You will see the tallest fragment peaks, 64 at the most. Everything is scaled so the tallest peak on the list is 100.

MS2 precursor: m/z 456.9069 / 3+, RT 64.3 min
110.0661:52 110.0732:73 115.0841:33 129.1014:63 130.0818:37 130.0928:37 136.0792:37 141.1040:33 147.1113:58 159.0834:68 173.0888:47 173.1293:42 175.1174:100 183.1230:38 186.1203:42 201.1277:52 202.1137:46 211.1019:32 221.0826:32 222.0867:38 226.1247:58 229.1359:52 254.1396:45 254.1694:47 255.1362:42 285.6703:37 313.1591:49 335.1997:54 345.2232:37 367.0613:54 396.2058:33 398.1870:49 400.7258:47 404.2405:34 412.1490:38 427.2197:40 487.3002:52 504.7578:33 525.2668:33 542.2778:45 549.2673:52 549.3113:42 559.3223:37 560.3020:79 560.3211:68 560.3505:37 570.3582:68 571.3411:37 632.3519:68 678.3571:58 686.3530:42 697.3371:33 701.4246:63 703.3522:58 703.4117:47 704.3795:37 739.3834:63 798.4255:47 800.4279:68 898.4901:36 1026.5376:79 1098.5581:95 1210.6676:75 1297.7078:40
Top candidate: ASLAEVTHPQSTK
ID confidence: 90%
Mods: none | Precursor mass error: -4.1 ppm | Matched intensity: 29% | Taxon: Mus musculus
Fragment annotation:
  147.1113 y1 +K
  335.1997 y3 +ST
  560.3020 y5 +PQ
  697.3371 y6 +H
  798.4255 y7 +T
  1026.5376 y9 +EV
  549.2673 y10++ +A
  1210.6676 y11 +L
  1297.7078 y12 +S
  159.0834 b2 +AS
  129.1014 y1-H2O
  130.0818 y1-NH3
  542.2778 y5-H2O
  504.7578 y9-H2O++
  396.2058 b8-H2O++
  313.1591 PQS internal
  110.0732 immonium H

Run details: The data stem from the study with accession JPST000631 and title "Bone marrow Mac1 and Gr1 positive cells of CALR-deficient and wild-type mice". Taxon: Mus musculus. The sample: material: bone marrow Mac1+ Gr1+ cells; genotype: wild type (Mx-cre;Calr+/+). Peptides were generated by digestion with trypsin. Instrument = TripleTOF 5600.